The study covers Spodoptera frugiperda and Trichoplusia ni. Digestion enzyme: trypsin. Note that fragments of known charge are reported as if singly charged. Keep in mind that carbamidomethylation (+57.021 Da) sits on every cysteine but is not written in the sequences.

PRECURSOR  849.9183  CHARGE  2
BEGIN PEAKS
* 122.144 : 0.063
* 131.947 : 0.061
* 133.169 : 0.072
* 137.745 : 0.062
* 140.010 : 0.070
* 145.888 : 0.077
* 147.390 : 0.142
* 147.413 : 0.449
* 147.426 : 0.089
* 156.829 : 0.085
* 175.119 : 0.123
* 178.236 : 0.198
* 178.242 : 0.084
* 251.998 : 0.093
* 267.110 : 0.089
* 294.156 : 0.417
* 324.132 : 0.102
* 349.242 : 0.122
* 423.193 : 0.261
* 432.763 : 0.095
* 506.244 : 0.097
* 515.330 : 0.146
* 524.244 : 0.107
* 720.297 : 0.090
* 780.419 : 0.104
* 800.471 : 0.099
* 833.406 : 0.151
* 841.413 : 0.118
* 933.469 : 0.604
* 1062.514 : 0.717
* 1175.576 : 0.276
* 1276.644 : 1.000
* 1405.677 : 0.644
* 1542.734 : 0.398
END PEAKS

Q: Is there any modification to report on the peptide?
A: Modifications to report: none.

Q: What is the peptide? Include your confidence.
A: VGHETIESSEDQVLR (high)

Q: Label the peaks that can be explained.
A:
175.119  y1 +R
515.330  y4 +QVL
933.469  y8
1062.514  y9 +E
1175.576  y10 +I
1276.644  y11 +T
1405.677  y12 +E
1542.734  y13 +H
294.156  b3 +VGH
423.193  b4 +E
524.244  b5 +T
506.244  b5-H2O
841.413  p-NH3^2+
267.110  internal HE
324.132  internal GHE

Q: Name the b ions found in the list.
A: b3, b4 and b5.

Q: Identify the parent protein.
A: Vinculin (LOC113497872, A0A7E5VYM8, Trichoplusia ni), residues 56 to 70.